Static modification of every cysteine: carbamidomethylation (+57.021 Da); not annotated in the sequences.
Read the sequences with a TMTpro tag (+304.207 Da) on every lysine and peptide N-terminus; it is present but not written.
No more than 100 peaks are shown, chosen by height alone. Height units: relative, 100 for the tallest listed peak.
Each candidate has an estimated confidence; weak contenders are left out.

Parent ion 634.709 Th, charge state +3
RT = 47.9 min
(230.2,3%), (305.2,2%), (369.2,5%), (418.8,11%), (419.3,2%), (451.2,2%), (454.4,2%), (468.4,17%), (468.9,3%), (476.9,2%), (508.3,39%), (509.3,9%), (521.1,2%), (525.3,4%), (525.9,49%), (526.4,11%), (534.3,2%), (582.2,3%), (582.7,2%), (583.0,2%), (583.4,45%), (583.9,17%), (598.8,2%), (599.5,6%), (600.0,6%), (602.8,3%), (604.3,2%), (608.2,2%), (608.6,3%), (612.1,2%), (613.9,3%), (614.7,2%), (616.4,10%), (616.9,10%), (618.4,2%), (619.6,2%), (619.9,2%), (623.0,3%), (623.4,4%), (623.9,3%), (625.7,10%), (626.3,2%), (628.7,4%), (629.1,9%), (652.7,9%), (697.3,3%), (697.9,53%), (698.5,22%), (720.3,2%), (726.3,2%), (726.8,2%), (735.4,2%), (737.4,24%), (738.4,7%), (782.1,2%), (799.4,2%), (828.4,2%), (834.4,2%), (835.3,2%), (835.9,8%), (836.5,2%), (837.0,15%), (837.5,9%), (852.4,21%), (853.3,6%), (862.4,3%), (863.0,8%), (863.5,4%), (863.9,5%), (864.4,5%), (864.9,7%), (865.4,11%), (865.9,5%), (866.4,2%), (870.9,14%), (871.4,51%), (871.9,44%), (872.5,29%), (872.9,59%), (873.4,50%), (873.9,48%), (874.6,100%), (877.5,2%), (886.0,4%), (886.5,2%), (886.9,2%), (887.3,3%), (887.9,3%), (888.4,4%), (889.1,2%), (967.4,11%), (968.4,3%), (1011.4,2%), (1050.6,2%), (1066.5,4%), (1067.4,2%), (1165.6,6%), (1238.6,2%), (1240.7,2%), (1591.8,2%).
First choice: KVVDDNDGK (almost certain)
Monoisotopic mass: 1901.1040 Da | Matched intensity: 31% | Backbone bonds with an ion: 6 of 8 | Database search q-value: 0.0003 | Protein match: Branched-chain amino acid ABC transporter, amino acid-binding protein (KY5_1964, A0A291Q5U5) | Protein positions: 344-352 | Protein's organism: Streptomyces formicae | Residues the ladder does not order: K1-V2, D5-N6
Marked peaks: 418.8 b2++, 451.2 y1, 468.4 b3++, 508.3 y2, 509.3 y2 iso1, 525.9 b4++, 583.4 y8++ or b5++, 623.4 y3, 629.1 prec-H2O+++, 697.9 b7++, 726.3 b8++, 737.4 y4 or b1, 835.3 y5-NH3, 852.4 y5, 853.3 y5 iso1, 967.4 y6, 968.4 y6 iso1, 1050.6 b4, 1066.5 y7, 1067.4 y7 iso1

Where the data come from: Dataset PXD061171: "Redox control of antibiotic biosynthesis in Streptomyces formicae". Organism of origin: Streptomyces formicae. Protein digestion was performed with trypsin. Which instrument and fragmentation? Orbitrap Eclipse and CID. Fragment m/z values are accurate only to about 0.5.